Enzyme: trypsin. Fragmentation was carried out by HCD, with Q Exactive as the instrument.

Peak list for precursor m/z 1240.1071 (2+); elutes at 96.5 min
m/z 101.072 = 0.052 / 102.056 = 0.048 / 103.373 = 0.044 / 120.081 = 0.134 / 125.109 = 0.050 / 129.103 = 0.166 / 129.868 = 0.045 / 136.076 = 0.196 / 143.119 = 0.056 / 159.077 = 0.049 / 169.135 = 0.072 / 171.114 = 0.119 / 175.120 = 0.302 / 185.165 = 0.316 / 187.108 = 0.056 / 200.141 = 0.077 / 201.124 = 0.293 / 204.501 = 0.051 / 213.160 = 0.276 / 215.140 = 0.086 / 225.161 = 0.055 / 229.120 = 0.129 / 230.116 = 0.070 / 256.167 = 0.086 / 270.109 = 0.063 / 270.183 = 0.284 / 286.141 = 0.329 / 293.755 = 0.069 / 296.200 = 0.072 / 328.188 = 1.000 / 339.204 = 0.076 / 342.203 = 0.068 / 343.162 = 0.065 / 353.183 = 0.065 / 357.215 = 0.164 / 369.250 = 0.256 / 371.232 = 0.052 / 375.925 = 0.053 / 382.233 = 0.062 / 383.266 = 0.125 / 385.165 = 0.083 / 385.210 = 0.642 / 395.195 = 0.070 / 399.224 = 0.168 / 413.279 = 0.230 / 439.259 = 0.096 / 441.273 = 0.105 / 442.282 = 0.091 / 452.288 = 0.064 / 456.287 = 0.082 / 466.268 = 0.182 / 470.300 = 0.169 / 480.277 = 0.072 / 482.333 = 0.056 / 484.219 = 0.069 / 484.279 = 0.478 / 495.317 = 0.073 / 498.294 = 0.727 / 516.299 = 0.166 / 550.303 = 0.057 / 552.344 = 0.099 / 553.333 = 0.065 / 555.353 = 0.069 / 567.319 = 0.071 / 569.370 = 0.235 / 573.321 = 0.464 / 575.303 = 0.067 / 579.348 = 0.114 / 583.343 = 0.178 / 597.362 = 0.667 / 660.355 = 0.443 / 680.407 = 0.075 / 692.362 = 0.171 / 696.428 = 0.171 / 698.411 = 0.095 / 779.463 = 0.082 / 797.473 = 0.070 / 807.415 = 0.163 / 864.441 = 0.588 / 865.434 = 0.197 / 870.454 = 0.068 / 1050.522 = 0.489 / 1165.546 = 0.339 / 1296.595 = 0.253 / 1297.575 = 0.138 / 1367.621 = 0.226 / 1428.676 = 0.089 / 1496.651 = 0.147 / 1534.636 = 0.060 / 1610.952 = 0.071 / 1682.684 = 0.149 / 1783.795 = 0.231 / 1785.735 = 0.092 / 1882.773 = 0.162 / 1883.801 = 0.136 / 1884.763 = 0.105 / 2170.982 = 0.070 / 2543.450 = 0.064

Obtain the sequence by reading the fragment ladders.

The neutral mass calculated from the precursor m/z 1240.1071 and charge 2+ is 2478.200 Da.

The y ladder begins at 19.018 (water plus a proton) and is read from the C-terminus:
y1 175.120: +156.102 = R
y? 516.299: +341.179 = residues not identified by this step
y? 573.321: +57.022 = G
y? 660.355: +87.034 = S
y? 807.415: +147.060 = F
y? 864.441: +57.026 = G
y? 1050.522: +186.081 = W
y? 1165.546: +115.024 = D
y? 1296.595: +131.049 = M
y? 1367.621: +71.026 = A
y? 1496.651: +129.030 = E
Last y -> MH+ (whole peptide): 982.56 = residues not identified by this step

Beginning at a proton (1.007), read the b ions from the N-terminus:
b2 213.160: +212.153 = maybe L/I + V; order not shown
b3 328.188: +115.028 = D
b4 441.273: +113.085 = L/I
b5 498.294: +57.021 = G
b6 597.362: +99.068 = V
b7 696.428: +99.066 = V
b8 797.473: +101.045 = T

b 797.473 plus y 1496.651 differs from the neutral mass plus two protons by 186.09 = maybe W, or S + V; order not shown

That gives [212.153 Da]DLGVVT[186.09 Da]EAMDWGFSG[341.179 Da]R; these steps do not settle the rest. Any L could be I.

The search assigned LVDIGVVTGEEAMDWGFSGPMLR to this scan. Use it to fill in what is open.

212.153: LV, 212.152 by calculation
186.09: GE, 186.064 by calculation
341.179: PML, 341.177 by calculation
Peptide mass: 2478.192 Da (calculated).

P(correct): 99%
Peak identities:
  102.06 immonium E
  120.08 immonium F
  143.12 internal-IG-CO
  159.08 internal-TG
  171.11 internal-IG
  175.12 y1
  185.17 a2
  201.12 internal-VT
  213.16 b2
  229.12 internal-DI
  256.17 internal-GVV
  270.18 internal-IGV
  286.14 internal-DIG
  328.19 b3
  357.22 internal-GVVT
  369.25 internal-IGVV
  385.21 internal-VDIG
  413.28 a4
  441.27 b4
  470.30 a5
  480.28 b5-H2O
  498.29 b5
  516.30 y4
  569.37 a6
  573.32 y5
  579.35 b6-H2O
  597.36 b6
  660.36 y6
  696.43 b7
  779.46 b8-H2O
  797.47 b8
  807.42 y7
  864.44 y8
  1050.52 y9
  1165.55 y10
  1296.60 y11
  1367.62 y12
  1496.65 y13
  1783.80 y16